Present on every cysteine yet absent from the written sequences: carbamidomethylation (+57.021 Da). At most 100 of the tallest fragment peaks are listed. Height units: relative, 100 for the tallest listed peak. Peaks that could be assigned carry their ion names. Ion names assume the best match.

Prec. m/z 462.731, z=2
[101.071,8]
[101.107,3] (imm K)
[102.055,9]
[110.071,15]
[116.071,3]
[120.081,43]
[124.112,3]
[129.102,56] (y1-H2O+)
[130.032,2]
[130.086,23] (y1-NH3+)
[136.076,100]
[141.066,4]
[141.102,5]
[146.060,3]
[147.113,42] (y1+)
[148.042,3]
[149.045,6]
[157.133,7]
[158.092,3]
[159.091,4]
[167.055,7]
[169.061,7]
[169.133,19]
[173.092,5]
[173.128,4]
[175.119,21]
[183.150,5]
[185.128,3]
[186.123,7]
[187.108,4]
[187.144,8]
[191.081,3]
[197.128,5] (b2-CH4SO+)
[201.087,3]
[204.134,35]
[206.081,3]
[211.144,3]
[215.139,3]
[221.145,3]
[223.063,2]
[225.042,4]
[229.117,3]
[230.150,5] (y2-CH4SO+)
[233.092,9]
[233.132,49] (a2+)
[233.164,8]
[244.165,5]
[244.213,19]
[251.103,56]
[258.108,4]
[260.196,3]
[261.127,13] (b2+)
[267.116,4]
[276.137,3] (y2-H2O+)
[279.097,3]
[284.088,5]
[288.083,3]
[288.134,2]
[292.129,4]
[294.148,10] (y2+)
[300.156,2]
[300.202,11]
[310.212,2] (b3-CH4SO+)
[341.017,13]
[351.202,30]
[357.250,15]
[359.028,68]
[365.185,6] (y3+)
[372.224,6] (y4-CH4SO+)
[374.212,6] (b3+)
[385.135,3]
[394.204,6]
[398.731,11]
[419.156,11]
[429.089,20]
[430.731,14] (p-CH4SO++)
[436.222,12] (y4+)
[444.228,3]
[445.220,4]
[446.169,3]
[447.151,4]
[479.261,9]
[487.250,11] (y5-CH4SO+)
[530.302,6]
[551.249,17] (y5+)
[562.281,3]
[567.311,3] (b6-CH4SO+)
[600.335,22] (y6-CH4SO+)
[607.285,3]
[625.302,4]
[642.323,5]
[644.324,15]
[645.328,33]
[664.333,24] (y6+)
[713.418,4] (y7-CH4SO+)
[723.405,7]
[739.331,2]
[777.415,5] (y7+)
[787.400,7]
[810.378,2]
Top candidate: M(ox)LLDAAM(ox)K 0.99
Modified residues: oxidation on M1 and oxidation on M7 | Theoretical neutral mass: 923.4456 Da | Bond coverage: 7 of 7 | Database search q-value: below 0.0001 | Protein match: Filopodin, putative (EHI_080740, C4M9P2) | Position in protein: 1030-1037

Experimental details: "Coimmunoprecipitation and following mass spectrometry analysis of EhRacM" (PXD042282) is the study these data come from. The sample is from Entamoeba histolytica HM-1:IMSS. Sample conditions: strain: HM-1:IMSS; material: trophozoites; genotype: empty vector (pEhEx-HA mock); treatment: DSP crosslinking; medium: BIS medium; extract: anti-HA co-immunoprecipitation eluate. Proteins were subjected to digestion with trypsin. The data come from Orbitrap Fusion Lumos.